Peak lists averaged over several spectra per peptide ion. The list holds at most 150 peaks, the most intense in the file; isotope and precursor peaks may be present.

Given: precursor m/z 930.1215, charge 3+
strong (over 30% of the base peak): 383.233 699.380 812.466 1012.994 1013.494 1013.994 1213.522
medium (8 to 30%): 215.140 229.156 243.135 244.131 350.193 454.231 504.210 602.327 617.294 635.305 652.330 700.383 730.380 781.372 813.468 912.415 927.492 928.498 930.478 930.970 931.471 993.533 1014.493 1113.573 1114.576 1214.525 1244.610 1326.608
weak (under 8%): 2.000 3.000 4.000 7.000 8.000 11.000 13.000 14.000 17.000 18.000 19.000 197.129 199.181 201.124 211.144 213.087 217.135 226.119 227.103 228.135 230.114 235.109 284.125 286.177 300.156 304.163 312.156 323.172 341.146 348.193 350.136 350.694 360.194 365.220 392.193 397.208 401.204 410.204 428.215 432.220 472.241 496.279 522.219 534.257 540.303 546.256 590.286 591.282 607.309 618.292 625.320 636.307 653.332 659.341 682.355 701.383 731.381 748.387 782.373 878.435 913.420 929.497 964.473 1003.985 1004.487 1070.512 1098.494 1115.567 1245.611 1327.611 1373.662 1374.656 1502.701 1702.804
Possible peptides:
1. ATIDAYIP(ox)PQSLEEMWDIPGLQER (65%)
2. ATIDAYIPPQSLEEM(ox)WDIPGLQER (25%)
3. ATIDAYIPP(ox)QSLEEMWDIPGLQER (10%)
What each peak is, taking the likeliest candidate: 699.380 y6, 812.466 y7, 700.383 y6 13C, 617.294 b6-H2O, 927.492 y8, 1113.573 y9, 635.305 b6, 730.380 b7-H2O, 1114.576 y9 13C, 215.140 int TI, 928.498 y8 13C, 813.468 y7 13C, 350.193 y6(2+), 1244.610 y10, 454.231 b5-H2O, 243.135 int LE, 602.327 y5, 350.136 int DAY, 618.292 b6-H2O 13C, 748.387 b7, 1373.662 y11, 201.124 int SL, 1502.701 y12, 226.119 int PQ, 432.220 y3, 682.355 y6-NH3, 1245.611 y10 13C, 472.241 b5, 197.129 int TI-H2O, 401.204 b4, 1374.656 y11 13C, 701.383 y6 13C2, 636.307 b6 13C, 607.309 a6, 731.381 b7-H2O 13C, 211.144 int IP, 286.177 b3, 964.473 y16(2+), 300.156 int IDA, 428.215 int GLQE, 1702.804 y14, 1115.567 y9 13C2, 235.109 int AY, 929.497 y8 13C2, 304.163 y2, 348.193 int AYI, 350.694 y6(2+) 13C

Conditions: The specimen is from Escherichia coli. Precursors were fragmented using HCD.